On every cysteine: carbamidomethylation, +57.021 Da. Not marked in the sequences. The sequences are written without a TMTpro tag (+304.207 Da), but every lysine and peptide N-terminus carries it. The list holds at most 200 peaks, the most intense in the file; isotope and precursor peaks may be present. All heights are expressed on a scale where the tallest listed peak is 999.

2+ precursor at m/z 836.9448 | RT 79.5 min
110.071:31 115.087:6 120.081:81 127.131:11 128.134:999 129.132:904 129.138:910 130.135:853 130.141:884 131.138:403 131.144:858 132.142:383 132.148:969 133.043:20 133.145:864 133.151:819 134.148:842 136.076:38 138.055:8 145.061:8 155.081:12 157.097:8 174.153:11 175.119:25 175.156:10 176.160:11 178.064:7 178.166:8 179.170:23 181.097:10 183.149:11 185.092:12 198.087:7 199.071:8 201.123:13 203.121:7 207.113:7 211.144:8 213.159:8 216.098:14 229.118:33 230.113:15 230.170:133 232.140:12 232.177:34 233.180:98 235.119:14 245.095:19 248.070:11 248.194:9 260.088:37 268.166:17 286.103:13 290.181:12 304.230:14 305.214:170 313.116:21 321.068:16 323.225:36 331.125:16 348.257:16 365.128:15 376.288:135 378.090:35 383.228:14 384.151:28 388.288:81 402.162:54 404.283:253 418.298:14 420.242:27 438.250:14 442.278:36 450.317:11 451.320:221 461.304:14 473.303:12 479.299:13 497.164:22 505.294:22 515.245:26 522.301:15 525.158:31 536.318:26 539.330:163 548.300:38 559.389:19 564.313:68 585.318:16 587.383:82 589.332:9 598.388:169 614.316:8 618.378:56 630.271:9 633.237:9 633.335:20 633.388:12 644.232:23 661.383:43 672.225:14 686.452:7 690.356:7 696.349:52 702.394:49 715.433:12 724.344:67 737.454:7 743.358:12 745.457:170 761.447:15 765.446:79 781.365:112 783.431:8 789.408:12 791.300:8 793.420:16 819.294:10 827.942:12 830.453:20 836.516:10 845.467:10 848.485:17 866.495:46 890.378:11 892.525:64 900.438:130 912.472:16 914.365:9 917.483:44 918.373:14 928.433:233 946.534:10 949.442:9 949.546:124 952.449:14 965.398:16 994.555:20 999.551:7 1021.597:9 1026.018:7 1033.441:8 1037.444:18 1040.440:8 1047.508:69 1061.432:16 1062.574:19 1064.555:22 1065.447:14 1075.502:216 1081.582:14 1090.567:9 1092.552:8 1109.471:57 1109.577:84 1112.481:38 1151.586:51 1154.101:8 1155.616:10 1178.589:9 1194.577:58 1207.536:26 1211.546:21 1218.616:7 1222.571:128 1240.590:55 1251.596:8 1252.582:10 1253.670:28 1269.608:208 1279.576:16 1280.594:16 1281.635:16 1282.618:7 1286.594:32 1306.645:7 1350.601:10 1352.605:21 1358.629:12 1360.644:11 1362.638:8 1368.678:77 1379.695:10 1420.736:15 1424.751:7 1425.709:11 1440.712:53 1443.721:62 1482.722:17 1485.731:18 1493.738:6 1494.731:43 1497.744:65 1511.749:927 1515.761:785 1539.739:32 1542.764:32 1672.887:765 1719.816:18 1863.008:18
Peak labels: 120.081 immonium F, 127.131 reporter, 128.134 reporter, 129.132 reporter, 129.138 reporter, 130.135 reporter, 130.141 reporter, 131.138 reporter, 131.144 reporter, 132.142 reporter, 132.148 reporter, 133.043 immonium C(cam), 133.145 reporter, 133.151 reporter, 134.148 reporter, 305.214 whole tag, 365.128 internal-CGF, 376.288 a1, 378.090 internal-CCG, 404.283 b1, 438.250 y4-NH3(2+), 451.320 y1, 525.158 internal-CCGF, 536.318 a2, 564.313 b2, 598.388 y2, 696.349 a3, 724.344 b3, 745.457 y3, 781.365 b4, 827.942 precursor-H2O(2+), 892.525 y4, 900.438 a5, 928.433 b5, 949.546 y5, 1047.508 a6, 1075.502 b6, 1092.552 y6-NH3, 1109.577 y6, 1194.577 a7, 1222.571 b7, 1252.582 y7-NH3, 1269.608 y7, 1672.887 precursor
Candidates, best first: {"VCCGFFFK": "99%"}
Calculated mass: 1671.8762 Da | Error: -0.7 ppm | Precursor neutral mass: 1671.875 Da | Residues whose order the peaks leave open: none

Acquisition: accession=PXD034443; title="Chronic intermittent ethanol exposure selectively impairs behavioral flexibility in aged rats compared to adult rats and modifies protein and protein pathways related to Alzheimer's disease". Taxonomy: Rattus norvegicus. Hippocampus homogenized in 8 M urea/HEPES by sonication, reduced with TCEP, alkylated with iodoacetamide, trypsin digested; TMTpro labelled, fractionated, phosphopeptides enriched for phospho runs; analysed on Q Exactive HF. Conditions of this sample: material: hippocampus; time: aged (70 weeks old at start); tmt mix: ethanol gavage and water gavage rats; fraction: 22. Enzyme: trypsin. Instrument of acquisition: Q Exactive HF.